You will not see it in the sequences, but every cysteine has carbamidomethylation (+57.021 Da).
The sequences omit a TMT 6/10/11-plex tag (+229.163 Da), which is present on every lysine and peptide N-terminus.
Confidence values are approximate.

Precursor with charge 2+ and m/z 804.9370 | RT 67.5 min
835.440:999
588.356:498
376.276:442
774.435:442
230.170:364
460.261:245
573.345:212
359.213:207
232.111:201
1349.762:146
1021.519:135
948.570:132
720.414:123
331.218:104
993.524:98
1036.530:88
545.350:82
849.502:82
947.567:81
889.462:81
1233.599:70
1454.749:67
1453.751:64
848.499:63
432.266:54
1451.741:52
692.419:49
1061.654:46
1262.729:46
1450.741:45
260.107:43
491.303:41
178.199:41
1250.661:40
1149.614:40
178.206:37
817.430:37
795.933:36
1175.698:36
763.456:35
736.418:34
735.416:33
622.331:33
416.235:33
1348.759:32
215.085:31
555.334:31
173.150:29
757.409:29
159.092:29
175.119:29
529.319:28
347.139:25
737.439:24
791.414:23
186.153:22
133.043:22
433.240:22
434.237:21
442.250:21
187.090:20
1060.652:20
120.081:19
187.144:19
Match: ETLFDWPDK, probability 99%
Modified residues: only the fixed ones
Matched intensity: 73%
Bonds covered: 8 of 8
Protein: Cysteine dioxygenase type 1 (Cdo1, P60334)
Position in protein: 104-112
Species: Mus musculus
Order not fixed by the main ion series: none
Ion assignments:
835.440:999 (b_5)
588.356:498 (y_3)
376.276:442 (y_1)
774.435:442 (y_4)
230.170:364 (cleaved tag)
460.261:245 (b_2)
573.345:212 (b_3)
359.213:207 (b_1)
232.111:201 (unassigned)
1349.762:146 (unassigned)
1021.519:135 (b_6)
948.570:132 (unassigned)
720.414:123 (b_4)
331.218:104 (a_1)
993.524:98 (a_6)
1036.530:88 (y_6)
545.350:82 (a_3)
849.502:82 (unassigned)
947.567:81 (unassigned)
889.462:81 (y_5)
1233.599:70 (b_8)
1454.749:67 (unassigned)
1453.751:64 (unassigned)
848.499:63 (unassigned)
432.266:54 (a_2)
1451.741:52 (unassigned)
692.419:49 (a_4)
1061.654:46 (unassigned)
1262.729:46 (unassigned)
1450.741:45 (unassigned)
260.107:43 (unassigned)
491.303:41 (y_2)
178.199:41 (unassigned)
1250.661:40 (y_8)
1149.614:40 (y_7)
178.206:37 (unassigned)
817.430:37 (b_5-H2O)
795.933:36 (precursor-H2O^2)
1175.698:36 (unassigned)
763.456:35 (unassigned)
736.418:34 (unassigned)
735.416:33 (unassigned)
622.331:33 (unassigned)
416.235:33 (unassigned)
1348.759:32 (unassigned)
215.085:31 (unassigned)
555.334:31 (b_3-H2O)
173.150:29 (unassigned)
757.409:29 (y_4-NH3)
159.092:29 (immonium W)
175.119:29 (unassigned)
529.319:28 (unassigned)
347.139:25 (unassigned)
737.439:24 (unassigned)
791.414:23 (unassigned)
186.153:22 (unassigned)
133.043:22 (unassigned)
433.240:22 (unassigned)
434.237:21 (unassigned)
442.250:21 (b_2-H2O)
187.090:20 (unassigned)
1060.652:20 (unassigned)
120.081:19 (immonium F)
187.144:19 (unassigned)

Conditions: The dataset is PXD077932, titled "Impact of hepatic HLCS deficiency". The sample was obtained from Mus musculus. The sample: run type: fraction series; material: liver; genotype: Hlcs floxed; time: 24 h fasted; tmt mix: eGFP-injected control and iCre-injected Hlcs liver knockout; fraction: 5. Digestion: trypsin. The peptide ions were fragmented by HCD; the mass spectrometer was Orbitrap Fusion Lumos.